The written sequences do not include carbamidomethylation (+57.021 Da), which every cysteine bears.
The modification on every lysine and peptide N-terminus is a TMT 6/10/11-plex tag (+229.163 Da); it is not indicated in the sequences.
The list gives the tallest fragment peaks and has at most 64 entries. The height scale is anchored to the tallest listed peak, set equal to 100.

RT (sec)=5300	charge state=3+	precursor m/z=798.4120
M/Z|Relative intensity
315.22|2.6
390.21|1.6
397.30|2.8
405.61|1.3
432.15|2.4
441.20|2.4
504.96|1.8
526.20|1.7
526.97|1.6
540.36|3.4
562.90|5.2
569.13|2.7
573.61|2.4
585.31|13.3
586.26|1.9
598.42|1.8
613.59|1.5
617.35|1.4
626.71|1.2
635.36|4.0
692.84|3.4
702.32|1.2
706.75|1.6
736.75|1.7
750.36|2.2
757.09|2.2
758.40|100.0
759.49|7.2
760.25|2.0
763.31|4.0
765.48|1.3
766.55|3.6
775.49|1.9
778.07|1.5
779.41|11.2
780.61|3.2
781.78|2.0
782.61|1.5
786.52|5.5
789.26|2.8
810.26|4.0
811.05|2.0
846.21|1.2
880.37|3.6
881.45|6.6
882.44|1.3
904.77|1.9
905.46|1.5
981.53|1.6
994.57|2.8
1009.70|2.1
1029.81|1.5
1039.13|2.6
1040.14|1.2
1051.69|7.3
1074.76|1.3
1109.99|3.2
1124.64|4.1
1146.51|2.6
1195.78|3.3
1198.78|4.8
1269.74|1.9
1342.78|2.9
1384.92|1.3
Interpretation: LGANPQAQDAFGNTPLHDAAR
Probability correct: 99%
Molecular formula: C100[13C]4H162N31[15N]O33; Calculated mass: 2392.2087 Da; Precursor mass error: +2.3 ppm; Share of listed intensity explained: 31%; Bonds covered: 13 of 20; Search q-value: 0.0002
Annotated peaks: 315.22 (a1), 432.15 (y4), 569.13 (y5), 585.31 (b4), 586.26 (b4 isotope), 635.36 (y12++), 692.84 (y13++), 757.09 (y14++), 779.41 (y7), 880.37 (y8), 881.45 (b7), 882.44 (b7 isotope), 994.57 (y9), 1009.70 (b8), 1039.13 (b18++), 1051.69 (y10), 1109.99 (b20++), 1124.64 (b9), 1195.78 (b10), 1198.78 (y11), 1342.78 (b11)

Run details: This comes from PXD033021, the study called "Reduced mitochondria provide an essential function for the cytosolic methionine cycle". The sample originates from Paratrimastix pyriformis. The sample: material: cells; tmt channels: differential centrifugation subcellular fractions (LOPIT). Enzymatic digestion was performed using trypsin. Acquisition: CID on Orbitrap Fusion. Fragment m/z values are accurate only to about 0.5.